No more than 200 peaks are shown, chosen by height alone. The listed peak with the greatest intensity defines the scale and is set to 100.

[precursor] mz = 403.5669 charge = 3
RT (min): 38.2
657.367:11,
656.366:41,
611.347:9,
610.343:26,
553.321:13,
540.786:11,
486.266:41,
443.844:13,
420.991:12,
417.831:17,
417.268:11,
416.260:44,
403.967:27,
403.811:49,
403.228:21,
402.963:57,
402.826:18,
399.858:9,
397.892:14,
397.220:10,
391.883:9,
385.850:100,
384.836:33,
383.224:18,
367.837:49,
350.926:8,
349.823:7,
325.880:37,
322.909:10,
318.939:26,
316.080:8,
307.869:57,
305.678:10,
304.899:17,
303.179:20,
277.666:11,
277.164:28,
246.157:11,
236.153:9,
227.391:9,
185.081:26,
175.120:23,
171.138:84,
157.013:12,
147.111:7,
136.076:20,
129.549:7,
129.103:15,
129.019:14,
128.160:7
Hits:
#1 RVTELGHIQR (0.99)
Formula: C51H89N19O15
Error: +0.3 ppm
Bonds covered: 6 of 9
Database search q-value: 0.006
Protein: ATP-dependent 6-phosphofructokinase (pfkA, Q04L24)
Taxon: Streptococcus pneumoniae
Peptide ends: one end was not made by the enzyme
Explained peaks: 175.120 -> y1, 277.164 -> y4²⁺, 277.666 -> y4²⁺ isotope, 303.179 -> y2, 305.678 -> y5²⁺, 397.220 -> b7²⁺, 397.892 -> p-NH3³⁺, 416.260 -> y3, 417.268 -> y3 isotope, 486.266 -> b4, 553.321 -> y4, 610.343 -> y5, 611.347 -> y5 isotope, 656.366 -> b6, 657.367 -> b6 isotope

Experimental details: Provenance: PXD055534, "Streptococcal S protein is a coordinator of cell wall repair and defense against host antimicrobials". Sampled organism(s): Streptococcus pneumoniae D39. Cells grown in C+Y to OD600 0.2, detergent lysis and sonication, GFP-Trap pull-down; on-bead miST digestion (deoxycholate, chloroacetamide, Trypsin/LysC), SCX desalting; LC-MS/MS on Orbitrap Exploris 480. Recorded for this sample: strain: D39; material: cell lysate; medium: C+Y medium; time: exponential phase (OD600 0.2); extract: GFP-Trap pull-down. The proteins had been digested by trypsin. Instrument used: Orbitrap Exploris 480.